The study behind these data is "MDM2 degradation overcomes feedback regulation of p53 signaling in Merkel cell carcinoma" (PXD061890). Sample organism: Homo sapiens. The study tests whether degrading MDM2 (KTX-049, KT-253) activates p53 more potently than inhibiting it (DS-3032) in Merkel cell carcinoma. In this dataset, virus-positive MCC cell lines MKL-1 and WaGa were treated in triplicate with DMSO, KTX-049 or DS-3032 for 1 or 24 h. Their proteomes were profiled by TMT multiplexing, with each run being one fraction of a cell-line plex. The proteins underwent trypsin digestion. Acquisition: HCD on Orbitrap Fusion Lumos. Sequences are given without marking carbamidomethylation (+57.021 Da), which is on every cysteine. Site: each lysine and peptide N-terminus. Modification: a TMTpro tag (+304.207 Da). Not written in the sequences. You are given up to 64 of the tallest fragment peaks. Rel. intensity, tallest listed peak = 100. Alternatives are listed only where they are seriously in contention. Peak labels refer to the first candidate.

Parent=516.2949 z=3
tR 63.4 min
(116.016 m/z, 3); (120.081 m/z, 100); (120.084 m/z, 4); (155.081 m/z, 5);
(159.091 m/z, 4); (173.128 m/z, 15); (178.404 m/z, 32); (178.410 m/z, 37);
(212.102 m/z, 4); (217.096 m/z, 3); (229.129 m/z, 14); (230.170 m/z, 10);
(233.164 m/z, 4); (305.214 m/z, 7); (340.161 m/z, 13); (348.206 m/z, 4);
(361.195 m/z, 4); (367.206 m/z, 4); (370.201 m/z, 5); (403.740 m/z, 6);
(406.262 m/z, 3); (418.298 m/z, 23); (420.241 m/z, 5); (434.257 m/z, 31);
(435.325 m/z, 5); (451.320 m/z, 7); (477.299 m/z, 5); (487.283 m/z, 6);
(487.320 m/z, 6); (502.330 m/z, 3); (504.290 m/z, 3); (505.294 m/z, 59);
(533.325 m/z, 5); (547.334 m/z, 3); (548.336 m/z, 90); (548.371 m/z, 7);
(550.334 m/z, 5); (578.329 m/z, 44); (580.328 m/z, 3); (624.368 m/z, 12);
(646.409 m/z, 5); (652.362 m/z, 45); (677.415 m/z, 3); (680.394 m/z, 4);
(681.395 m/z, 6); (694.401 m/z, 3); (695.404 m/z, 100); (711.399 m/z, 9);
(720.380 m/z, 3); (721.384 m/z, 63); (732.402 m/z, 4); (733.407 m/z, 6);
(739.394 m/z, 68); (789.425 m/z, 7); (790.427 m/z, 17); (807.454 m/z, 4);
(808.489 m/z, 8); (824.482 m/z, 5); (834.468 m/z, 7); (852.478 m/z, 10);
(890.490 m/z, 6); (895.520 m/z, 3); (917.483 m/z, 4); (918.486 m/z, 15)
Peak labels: imm F (120.081), tag ion (305.214), y3++ (348.206), a1 (406.262), b1 (434.257), y1 (451.320), a2 (477.299), b2-H2O (487.283), b2 (505.294), y2 (548.336), a3 (624.368), b3 (652.362), y3 (695.404), a4 (711.399), b4-H2O (721.384), b4 (739.394), y4 (808.489), a5 (824.482), b5-H2O (834.468), b5 (852.478), y5 (895.520)
Potential peptides:
#1 EAFSLFD(-18.01)K: very likely, 90%
Chemical formula: C61[13C]14H113N11[15N]4O19
Explained intensity: 64%
Bonds covered: 7 of 7
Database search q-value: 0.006
Measured neutral mass: 1545.863 Da